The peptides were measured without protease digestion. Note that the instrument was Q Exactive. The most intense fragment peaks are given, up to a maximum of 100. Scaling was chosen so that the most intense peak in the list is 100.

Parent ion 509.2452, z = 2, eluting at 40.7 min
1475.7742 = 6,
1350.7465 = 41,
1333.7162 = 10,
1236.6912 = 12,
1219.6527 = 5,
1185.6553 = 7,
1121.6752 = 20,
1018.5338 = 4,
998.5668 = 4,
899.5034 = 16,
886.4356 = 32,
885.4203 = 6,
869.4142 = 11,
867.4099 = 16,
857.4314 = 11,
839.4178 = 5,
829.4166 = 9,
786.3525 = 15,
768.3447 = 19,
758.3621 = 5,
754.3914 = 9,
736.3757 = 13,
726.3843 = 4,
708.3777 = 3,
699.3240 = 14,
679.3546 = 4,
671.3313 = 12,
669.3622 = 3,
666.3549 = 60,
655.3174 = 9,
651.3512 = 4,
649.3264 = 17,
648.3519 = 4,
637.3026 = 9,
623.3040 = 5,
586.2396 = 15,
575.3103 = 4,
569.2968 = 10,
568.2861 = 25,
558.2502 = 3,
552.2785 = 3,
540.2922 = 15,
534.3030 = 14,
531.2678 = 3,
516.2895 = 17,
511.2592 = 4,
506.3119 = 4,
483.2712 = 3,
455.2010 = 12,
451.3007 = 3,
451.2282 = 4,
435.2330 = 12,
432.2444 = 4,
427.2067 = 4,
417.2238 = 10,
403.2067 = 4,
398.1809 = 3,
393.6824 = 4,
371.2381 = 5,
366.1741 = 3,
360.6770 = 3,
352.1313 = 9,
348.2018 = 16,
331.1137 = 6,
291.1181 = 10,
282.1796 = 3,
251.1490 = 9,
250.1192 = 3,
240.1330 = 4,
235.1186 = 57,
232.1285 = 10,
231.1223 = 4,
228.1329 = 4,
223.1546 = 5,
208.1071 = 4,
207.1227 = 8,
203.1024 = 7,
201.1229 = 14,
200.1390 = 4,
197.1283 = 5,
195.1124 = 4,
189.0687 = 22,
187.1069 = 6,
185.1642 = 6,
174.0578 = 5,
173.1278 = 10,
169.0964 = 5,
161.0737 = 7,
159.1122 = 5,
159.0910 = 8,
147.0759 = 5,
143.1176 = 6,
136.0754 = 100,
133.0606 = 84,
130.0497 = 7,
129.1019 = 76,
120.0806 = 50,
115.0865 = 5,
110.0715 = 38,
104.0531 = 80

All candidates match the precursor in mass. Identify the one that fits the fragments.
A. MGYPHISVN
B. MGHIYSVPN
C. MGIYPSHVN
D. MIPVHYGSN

A: MGYPHISVN. Compare the matched b and y ions: 14 for A, 5 for B, 8 for C and 3 for D.

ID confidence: 0.99
Matched peaks: 133.0606: y1, 232.1285: y2, 432.2444: y4, 569.2968: y5, 666.3549: y6, 829.4166: y7, 886.4356: y8, 189.0687: b2, 352.1313: b3, 586.2396: b5, 699.3240: b6, 786.3525: b7, 393.6824: b7^2, 885.4203: b8, 552.2785: y5-NH3, 648.3519: y6-H2O, 649.3264: y6-NH3, 869.4142: y8-NH3, 768.3447: b7-H2O, 867.4099: b8-H2O, 161.0737: a2, 558.2502: a5, 671.3313: a6, 758.3621: a7, 857.4314: a8, 159.1122: int. SV-CO, 169.0964: int. SV-H2O, 173.1278: int. IS-CO, 187.1069: int. SV, 201.1229: int. IS, 207.1227: int. PH-CO, 223.1546: int. HI-CO, 235.1186: int. PH, 251.1490: int. HI, 348.2018: int. PHI, 398.1809: int. YPH, 435.2330: int. PHIS, 455.2010: int. GYPH, 534.3030: int. PHISV, 104.0531: imm. M, 110.0715: imm. H, 136.0754: imm. Y